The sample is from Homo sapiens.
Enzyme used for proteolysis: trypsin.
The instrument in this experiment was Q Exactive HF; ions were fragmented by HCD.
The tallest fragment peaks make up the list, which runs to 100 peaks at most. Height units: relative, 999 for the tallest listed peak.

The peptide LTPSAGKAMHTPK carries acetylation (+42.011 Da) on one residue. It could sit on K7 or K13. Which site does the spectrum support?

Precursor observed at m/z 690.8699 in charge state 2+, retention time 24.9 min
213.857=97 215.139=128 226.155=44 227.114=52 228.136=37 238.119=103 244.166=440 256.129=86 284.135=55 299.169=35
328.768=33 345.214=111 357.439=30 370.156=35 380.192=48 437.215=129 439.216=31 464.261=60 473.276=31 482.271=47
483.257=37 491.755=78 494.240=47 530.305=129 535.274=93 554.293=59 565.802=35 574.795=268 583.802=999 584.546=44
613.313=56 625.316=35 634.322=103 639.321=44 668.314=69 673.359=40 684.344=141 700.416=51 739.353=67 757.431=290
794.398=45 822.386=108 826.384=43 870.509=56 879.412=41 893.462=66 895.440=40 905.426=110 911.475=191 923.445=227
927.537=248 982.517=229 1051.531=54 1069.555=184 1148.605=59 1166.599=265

So it is K7: LTPSAGK(ac)AMHTPK. The modification must be on K7, not on K13, to fit y2 at 244.166, y3 at 345.214 and y6 at 684.344.

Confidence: confident
Assignments: b2 = 215.139, y2-H2O = 226.155, internal PSA-H2O = 238.119, y2 = 244.166, internal PSA = 256.129, internal AGK(ac) = 299.169, y3 = 345.214, internal MHT = 370.156, y4-H2O = 464.261, y4 = 482.271, internal PSAGK(ac) = 483.257, y9^2+ = 491.755, y10^2+ = 535.274, internal PSAGK(ac)A = 554.293, y11-H2O^2+ = 574.795, y11^2+ = 583.802, y5 = 613.313, y12-H2O^2+ = 625.316, y12^2+ = 634.322, y6 = 684.344, y8-H2O = 893.462, y8 = 911.475, y9 = 982.517, y10-H2O = 1051.531, y10 = 1069.555, y11-H2O = 1148.605, y11 = 1166.599